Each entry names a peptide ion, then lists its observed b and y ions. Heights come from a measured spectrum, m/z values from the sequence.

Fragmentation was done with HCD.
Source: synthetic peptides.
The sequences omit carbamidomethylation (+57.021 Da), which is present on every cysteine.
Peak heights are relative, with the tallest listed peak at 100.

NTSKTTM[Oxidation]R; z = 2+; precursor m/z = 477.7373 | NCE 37
175.119  100.0 (y1);
216.098  36.2 (b2);
326.676  8.9 (y5^2);
370.192  18.0 (y6^2);
420.716  11.2 (y7^2);
423.202  17.4 (y3);
524.250  61.9 (y4);
652.345  25.2 (y5);
739.377  32.9 (y6)

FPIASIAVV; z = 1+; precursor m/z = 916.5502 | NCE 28
217.155  4.9 (y2);
245.128  16.3 (b2);
288.192  4.4 (y3);
358.213  23.4 (b3);
429.250  56.8 (b4);
516.282  46.7 (b5);
629.366  47.1 (b6);
672.429  24.3 (y7);
700.403  100.0 (b7);
799.471  48.5 (b8)

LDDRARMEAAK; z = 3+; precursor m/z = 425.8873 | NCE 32
147.113  44.4 (y1);
218.150  7.0 (y2);
229.118  8.3 (b2);
289.187  5.3 (y3);
344.145  0.7 (b3);
353.189  1.3 (y6^2);
364.196  11.9 (b6^2);
388.708  2.5 (y7^2);
418.230  1.4 (y4);
429.716  4.6 (b7^2);
466.758  7.7 (y8^2);
494.237  100.0 (b8^2);
500.246  2.7 (b4);
524.272  14.2 (y9^2);
529.756  82.8 (b9^2);
565.275  54.9 (b10^2);
581.785  13.3 (y10^2);
776.408  0.7 (y7);
987.468  0.6 (b8);
1058.505  1.9 (b9)

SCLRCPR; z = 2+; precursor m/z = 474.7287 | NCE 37
175.119  100.0 (y1);
248.070  60.4 (b2);
272.172  36.2 (y2);
351.197  16.2 (y5^2);
432.202  48.0 (y3);
517.255  22.7 (b4);
677.286  14.4 (b5)

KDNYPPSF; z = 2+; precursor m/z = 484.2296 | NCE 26
166.086  74.5 (y1);
244.129  6.4 (b2);
253.118  12.6 (y2);
261.121  1.4 (b4^2);
309.648  17.7 (b5^2);
350.171  30.8 (y3);
358.172  7.5 (b3);
358.174  7.5 (b6^2);
401.690  7.4 (b7^2);
447.224  100.0 (y4);
521.235  70.5 (b4);
618.288  51.4 (b5);
715.341  5.3 (b6);
802.373  55.8 (b7)

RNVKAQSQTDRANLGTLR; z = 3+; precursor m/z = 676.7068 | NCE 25
175.119  36.1 (y1);
370.220  2.6 (b3);
446.272  2.6 (y4);
450.772  100.0 (y8^2);
508.286  3.2 (y9^2);
642.842  9.7 (b11^2);
666.355  4.7 (y12^2);
678.361  6.4 (b12^2);
735.382  3.7 (b13^2);
744.436  6.2 (y7);
765.903  3.7 (y14^2);
791.924  4.1 (b14^2);
829.950  6.2 (y15^2);
870.959  8.1 (b16^2);
927.501  27.0 (b17^2);
936.506  27.5 (y17^2);
1128.576  21.2 (b10)

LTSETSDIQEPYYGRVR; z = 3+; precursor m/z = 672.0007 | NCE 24
175.119  1.2 (y1);
215.139  36.3 (b2);
302.171  0.6 (b3);
431.214  3.7 (b4);
455.748  4.2 (y7^2);
520.270  2.4 (y8^2);
532.261  2.2 (b5);
584.299  6.0 (y9^2);
619.293  0.6 (b6);
640.841  13.3 (y10^2);
698.354  8.0 (y11^2);
734.320  1.2 (b7);
741.870  23.9 (y12^2);
792.394  40.5 (y13^2);
856.916  15.4 (y14^2);
900.432  100.0 (y15^2);
910.489  1.0 (y7);
950.955  22.8 (y16^2)

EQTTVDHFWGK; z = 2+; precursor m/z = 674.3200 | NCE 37
147.113  32.6 (y1);
204.134  100.0 (y2);
258.108  38.2 (b2);
337.674  2.3 (y5^2);
359.156  8.1 (b3);
390.214  87.5 (y3);
395.188  5.5 (y6^2);
444.722  4.5 (y7^2);
460.204  1.9 (b4);
495.246  7.0 (y8^2);
537.282  62.7 (y4);
674.341  55.2 (y5);
789.368  41.4 (y6);
811.358  7.6 (b7);
888.436  24.5 (y7);
958.427  2.1 (b8);
989.484  27.0 (y8);
1090.532  25.0 (y9)

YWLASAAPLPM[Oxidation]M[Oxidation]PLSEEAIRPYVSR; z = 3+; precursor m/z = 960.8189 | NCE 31
175.119  12.2 (y1);
262.151  3.4 (y2);
350.150  100.0 (b2);
463.234  31.4 (b3);
534.271  13.3 (b4);
621.336  10.6 (y5);
692.340  10.0 (b6);
758.910  11.5 (y13^2);
763.377  11.8 (b7);
832.427  4.3 (y14^2);
954.471  27.7 (y16^2);
1011.013  3.5 (y17^2);
1059.540  92.9 (y18^2);
1090.600  4.0 (y9);
1095.058  19.5 (y19^2);
1130.577  12.4 (y20^2);
1174.093  20.6 (y21^2);
1209.611  18.5 (y22^2);
1266.153  10.0 (y23^2)

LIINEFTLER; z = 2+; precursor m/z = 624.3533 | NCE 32
175.119  25.3 (y1);
227.175  100.0 (b2);
304.162  8.7 (y2);
340.259  4.2 (b3);
417.246  10.1 (y3);
454.302  1.8 (b4);
454.727  1.1 (y7^2);
511.269  4.4 (y8^2);
518.293  21.8 (y4);
567.811  1.4 (y9^2);
583.345  2.5 (b5);
665.362  31.3 (y5);
794.404  22.4 (y6);
908.447  58.8 (y7);
1021.531  67.4 (y8);
1134.615  3.8 (y9)

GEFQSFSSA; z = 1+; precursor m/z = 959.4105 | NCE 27
177.087  12.5 (y2);
187.071  49.2 (b2);
264.119  30.7 (y3);
334.140  100.0 (b3);
411.187  17.2 (y4);
462.198  68.4 (b4);
498.219  37.1 (y5);
549.230  97.6 (b5);
626.278  28.2 (y6);
696.299  67.8 (b6);
773.346  23.4 (y7);
783.331  47.9 (b7);
870.363  19.1 (b8)

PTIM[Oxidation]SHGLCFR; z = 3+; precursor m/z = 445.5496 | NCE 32
175.119  34.0 (y1);
199.108  29.2 (b2);
322.187  11.9 (y2);
342.163  9.5 (b6^2);
370.673  11.9 (b7^2);
395.195  39.3 (y6^2);
438.711  25.0 (y7^2);
459.227  5.3 (b4);
482.218  23.5 (y3);
512.229  57.3 (y8^2);
568.771  53.4 (y9^2);
595.302  23.4 (y4);
619.294  100.0 (y10^2);
652.324  98.9 (y5);
789.382  24.7 (y6);
876.414  34.8 (y7);
1023.450  10.2 (y8)